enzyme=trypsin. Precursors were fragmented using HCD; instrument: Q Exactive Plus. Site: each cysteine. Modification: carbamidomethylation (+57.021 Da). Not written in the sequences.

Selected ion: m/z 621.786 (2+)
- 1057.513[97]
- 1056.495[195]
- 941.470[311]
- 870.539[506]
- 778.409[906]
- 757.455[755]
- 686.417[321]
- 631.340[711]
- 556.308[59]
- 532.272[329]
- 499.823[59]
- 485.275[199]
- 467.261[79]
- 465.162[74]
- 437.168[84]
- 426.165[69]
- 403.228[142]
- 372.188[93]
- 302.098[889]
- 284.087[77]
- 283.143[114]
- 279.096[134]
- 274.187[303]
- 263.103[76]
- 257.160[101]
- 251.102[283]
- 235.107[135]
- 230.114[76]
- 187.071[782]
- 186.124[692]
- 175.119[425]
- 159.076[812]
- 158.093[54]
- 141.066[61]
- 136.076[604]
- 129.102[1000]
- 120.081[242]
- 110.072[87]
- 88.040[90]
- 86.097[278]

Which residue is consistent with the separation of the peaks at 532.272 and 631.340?
gap=99.068; residue=valine (V); residue mass=99.068

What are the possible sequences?
DADYFVEEVR (confidence 99%)

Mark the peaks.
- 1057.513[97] ?
- 1056.495[195] y8
- 941.470[311] y7
- 870.539[506] ?
- 778.409[906] y6
- 757.455[755] ?
- 686.417[321] ?
- 631.340[711] y5
- 556.308[59] ?
- 532.272[329] y4
- 499.823[59] ?
- 485.275[199] ?
- 467.261[79] ?
- 465.162[74] b4
- 437.168[84] a4
- 426.165[69] DYF internal
- 403.228[142] y3
- 372.188[93] ?
- 302.098[889] b3
- 284.087[77] b3-H2O
- 283.143[114] ?
- 279.096[134] DY internal
- 274.187[303] y2
- 263.103[76] ?
- 257.160[101] y2-NH3
- 251.102[283] DY-CO internal
- 235.107[135] ?
- 230.114[76] ?
- 187.071[782] b2
- 186.124[692] ?
- 175.119[425] y1
- 159.076[812] a2
- 158.093[54] y1-NH3
- 141.066[61] ?
- 136.076[604] Y immonium
- 129.102[1000] ?
- 120.081[242] F immonium
- 110.072[87] ?
- 88.040[90] a1
- 86.097[278] ?
Apparently also in the isolation window: DAGKIAGLEVLR (2+), giving b4 372.188, b5 485.275, b6 556.308, y6 686.417, y7 757.455, y8 870.539